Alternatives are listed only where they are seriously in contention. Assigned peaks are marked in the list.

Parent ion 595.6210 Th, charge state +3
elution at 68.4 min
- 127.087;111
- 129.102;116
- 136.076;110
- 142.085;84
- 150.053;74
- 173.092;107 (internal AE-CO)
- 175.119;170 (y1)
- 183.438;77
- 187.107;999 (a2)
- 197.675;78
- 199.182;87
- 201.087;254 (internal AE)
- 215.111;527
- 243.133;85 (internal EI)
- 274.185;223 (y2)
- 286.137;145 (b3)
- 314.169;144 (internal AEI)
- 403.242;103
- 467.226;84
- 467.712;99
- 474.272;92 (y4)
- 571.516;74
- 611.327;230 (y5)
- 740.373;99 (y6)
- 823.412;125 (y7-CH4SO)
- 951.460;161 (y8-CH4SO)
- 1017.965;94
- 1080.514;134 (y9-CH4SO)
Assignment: DVAEILEQM[Oxidation]EHAEVR (confidence 0.90)
Mods: oxidation on M9 | Chemical formula: C74H121N21O28S | Calculated monoisotopic mass: 1783.8411 Da | Bonds covered: 6 of 14

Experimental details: Species listed for the study: Streptococcus pneumoniae TIGR4 and Streptococcus pneumoniae D39. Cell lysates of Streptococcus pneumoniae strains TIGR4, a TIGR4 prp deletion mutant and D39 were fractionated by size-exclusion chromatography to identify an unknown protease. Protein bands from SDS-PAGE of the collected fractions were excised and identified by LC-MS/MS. The proteins were cleaved with trypsin. Data were collected on Q Exactive HF.